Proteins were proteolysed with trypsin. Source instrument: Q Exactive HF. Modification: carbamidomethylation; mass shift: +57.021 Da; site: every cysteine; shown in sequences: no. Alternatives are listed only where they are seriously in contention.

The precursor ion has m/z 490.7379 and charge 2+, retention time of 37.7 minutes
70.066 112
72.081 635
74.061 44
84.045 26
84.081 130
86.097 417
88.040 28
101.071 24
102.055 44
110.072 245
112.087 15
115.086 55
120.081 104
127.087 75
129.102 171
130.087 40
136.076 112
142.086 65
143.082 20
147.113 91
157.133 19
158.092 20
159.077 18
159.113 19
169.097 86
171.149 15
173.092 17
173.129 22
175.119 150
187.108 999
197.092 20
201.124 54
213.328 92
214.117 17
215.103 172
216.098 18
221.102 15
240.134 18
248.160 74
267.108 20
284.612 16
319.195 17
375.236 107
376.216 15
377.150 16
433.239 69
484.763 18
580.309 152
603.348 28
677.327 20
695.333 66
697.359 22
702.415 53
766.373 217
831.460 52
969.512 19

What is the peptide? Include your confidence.
DVADFGGATK
Posterior probability: 0.99

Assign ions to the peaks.
72.081: immonium V
74.061: immonium T
84.081: immonium K-NH3
88.040: a1
120.081: immonium F
129.102: y1-H2O
130.087: y1-NH3
147.113: y1
173.092: internal-AT
187.108: a2
197.092: b2-H2O
215.103: b2
248.160: y2
319.195: y3
376.216: y4
433.239: y5
580.309: y6
677.327: y7-H2O
695.333: y7
766.373: y8

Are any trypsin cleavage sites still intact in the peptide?
Zero.

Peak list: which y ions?
y1, y2, y3, y4, y5, y6, y7 and y8.

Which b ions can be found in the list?
b2.